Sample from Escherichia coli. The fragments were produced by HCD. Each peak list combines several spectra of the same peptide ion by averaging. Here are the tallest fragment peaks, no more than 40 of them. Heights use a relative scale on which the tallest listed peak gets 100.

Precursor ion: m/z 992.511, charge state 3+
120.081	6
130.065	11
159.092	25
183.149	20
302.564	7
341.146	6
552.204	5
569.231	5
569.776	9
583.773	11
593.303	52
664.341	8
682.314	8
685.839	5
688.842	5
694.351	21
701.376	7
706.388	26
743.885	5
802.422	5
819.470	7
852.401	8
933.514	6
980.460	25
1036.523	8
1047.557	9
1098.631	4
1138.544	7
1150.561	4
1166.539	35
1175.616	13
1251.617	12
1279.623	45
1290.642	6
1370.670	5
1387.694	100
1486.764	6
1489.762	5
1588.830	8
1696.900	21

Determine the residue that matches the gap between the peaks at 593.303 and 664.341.
Here the gap is 71.038, a match for alanine (A) with its residue mass of 71.037.

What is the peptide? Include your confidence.
LNDLHAGMQWIPLVPDQNNILPYSAR (99%)

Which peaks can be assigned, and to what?
159.092,imm(W)
341.146,int PDQ
569.231,int PDQNN
583.773,b_10 2+
593.303,b_5
664.341,b_6
682.314,int PDQNNI
685.839,y_12-NH3 2+
688.842,b_12 2+
694.351,y_12 2+
706.388,y_6
743.885,y_13 2+
819.470,y_7
852.401,b_8
933.514,y_8
980.460,b_9
1047.557,y_9
1138.544,a_10
1166.539,b_10
1175.616,y_10
1251.617,a_11
1279.623,b_11
1290.642,y_11
1370.670,y_12-NH3
1387.694,y_12
1486.764,y_13
1489.762,b_13
1588.830,b_14
1696.900,y_15

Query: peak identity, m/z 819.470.
m/z 819.470 corresponds to y_7, i.e. the last 7 residues (ILPYSAR), charge 1+.

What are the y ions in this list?
y6, y7, y8, y9, y10, y11, y12, y13 and y15.

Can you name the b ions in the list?
b5, b6, b8, b9, b10, b11, b12, b13 and b14.